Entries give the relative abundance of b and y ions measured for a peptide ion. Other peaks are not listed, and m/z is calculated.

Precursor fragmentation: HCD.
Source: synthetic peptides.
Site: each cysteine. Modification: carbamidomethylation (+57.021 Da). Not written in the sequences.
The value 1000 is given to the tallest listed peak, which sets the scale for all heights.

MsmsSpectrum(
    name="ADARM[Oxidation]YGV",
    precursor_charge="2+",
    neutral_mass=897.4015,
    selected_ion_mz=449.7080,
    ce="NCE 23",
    peaks={118.086: (404, "y1"), 175.108: (752, "y2"), 187.071: (434, "b2"), 258.108: (45, "b3"), 281.126: (44, "b5^2+"), 338.171: (160, "y3"), 356.676: (77, "y6^2+"), 362.658: (130, "b6^2+"), 391.169: (877, "b7^2+"), 414.189: (153, "y7^2+"), 485.206: (33, "y4"), 561.245: (332, "b5"), 641.308: (234, "y5"), 712.345: (796, "y6"), 724.308: (887, "b6"), 781.330: (1000, "b7"), 827.372: (340, "y7")}
)